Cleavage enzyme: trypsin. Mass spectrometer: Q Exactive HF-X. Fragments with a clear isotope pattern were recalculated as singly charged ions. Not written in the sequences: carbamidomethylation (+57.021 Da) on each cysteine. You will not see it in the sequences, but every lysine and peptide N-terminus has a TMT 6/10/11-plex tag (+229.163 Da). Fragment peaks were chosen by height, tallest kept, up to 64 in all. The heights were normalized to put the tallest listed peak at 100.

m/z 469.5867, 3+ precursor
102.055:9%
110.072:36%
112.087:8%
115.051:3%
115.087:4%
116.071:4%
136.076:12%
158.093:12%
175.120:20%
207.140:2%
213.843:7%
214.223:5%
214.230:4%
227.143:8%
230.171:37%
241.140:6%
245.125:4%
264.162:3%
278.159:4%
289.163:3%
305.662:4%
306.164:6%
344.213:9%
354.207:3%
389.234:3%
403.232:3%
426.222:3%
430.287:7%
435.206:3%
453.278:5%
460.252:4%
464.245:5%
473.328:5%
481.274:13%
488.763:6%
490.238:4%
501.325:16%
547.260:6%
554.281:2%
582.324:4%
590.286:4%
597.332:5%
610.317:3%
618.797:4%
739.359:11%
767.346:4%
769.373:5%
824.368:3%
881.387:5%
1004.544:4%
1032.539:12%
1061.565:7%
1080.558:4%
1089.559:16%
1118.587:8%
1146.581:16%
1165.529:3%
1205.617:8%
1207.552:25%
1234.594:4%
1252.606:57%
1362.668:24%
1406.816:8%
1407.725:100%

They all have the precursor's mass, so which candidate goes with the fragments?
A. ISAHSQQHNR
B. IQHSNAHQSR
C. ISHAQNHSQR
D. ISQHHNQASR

ISAHSQQHNR, listed as A.

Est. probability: 99%
Peaks accounted for:
mz,ion
110.072,imm. H
112.087,imm. R-17
158.093,y1-17
175.120,y1
230.171,whole tag
289.163,y2
354.207,b5-18^2+
426.222,y3
430.287,b2
473.328,a3
501.325,b3
554.281,y4
769.373,y6
1118.587,b8